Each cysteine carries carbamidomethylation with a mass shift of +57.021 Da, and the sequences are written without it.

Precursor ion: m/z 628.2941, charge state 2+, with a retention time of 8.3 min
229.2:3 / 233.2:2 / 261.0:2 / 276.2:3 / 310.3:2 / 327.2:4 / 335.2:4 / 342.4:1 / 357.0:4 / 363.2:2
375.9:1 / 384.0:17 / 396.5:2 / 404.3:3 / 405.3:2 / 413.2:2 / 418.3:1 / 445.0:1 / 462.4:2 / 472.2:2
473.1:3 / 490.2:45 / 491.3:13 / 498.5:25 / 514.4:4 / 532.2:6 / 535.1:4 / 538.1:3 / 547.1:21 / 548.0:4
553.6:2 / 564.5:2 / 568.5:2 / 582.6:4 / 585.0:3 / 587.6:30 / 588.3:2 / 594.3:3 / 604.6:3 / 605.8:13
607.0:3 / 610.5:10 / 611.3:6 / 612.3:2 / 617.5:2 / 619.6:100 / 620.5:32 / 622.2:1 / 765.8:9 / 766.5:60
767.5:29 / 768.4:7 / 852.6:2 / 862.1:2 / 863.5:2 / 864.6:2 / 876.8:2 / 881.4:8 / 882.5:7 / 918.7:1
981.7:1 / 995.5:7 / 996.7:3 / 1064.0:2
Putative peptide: YPNDPHQQTR (confidence 0.99)
Mass error: -0.4 ppm
Matched intensity: 64%
Bonds covered: 8 of 9
Precursor neutral mass: 1254.574 Da
Order not shown by the fragments: T9-R10
Peak assignments: 276.2 [y2] | 335.2 [y5²⁺] | 384.0 [y6²⁺] | 404.3 [y3] | 472.2 [b4-H2O] | 473.1 [b4-NH3] | 490.2 [b4] | 491.3 [b4 iso1] | 498.5 [y8²⁺] | 514.4 [y4-H2O] | 532.2 [y4] | 547.1 [y9²⁺] | 619.6 [precursor-H2O²⁺] | 766.5 [y6] | 767.5 [y6 iso1] | 881.4 [y7] | 995.5 [y8]

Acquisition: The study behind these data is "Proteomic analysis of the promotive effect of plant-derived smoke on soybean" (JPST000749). Conditions of this sample: organism: Glycine max (soybean). Digest: trypsin. For these measurements the instrument was LTQ Orbitrap. Low-resolution MS/MS; allow 0.5 m/z on fragment masses.